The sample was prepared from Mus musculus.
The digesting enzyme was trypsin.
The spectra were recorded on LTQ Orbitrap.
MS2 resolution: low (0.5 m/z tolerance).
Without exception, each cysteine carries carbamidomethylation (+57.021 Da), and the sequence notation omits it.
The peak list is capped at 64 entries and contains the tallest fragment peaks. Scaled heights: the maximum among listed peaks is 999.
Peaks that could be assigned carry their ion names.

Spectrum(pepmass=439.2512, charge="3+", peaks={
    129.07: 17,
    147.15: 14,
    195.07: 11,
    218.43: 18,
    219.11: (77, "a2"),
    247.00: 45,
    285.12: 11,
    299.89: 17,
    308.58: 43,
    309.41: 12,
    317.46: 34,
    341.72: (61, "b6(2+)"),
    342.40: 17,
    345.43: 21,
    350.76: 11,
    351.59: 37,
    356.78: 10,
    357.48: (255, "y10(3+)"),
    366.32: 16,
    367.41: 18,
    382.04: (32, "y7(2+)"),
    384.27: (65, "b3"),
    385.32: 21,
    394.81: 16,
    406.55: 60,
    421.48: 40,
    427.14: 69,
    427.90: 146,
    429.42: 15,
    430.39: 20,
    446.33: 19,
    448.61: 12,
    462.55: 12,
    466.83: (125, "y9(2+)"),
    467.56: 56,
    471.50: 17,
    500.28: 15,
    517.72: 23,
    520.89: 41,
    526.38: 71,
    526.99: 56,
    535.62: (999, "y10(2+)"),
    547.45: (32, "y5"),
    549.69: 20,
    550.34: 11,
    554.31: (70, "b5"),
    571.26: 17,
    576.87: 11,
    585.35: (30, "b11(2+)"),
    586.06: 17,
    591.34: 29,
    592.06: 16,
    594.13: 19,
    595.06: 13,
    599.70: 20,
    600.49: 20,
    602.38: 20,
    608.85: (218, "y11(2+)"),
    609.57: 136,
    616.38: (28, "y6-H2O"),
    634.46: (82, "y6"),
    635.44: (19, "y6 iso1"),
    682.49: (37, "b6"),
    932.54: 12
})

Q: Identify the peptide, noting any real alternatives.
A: VFHGLKSTEVAK [99%]

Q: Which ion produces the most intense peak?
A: m/z 535.62, ion y10(2+), the last 10 residues (HGLKSTEVAK), charge 2+.

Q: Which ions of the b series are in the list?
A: b3, b5, b6 and b11.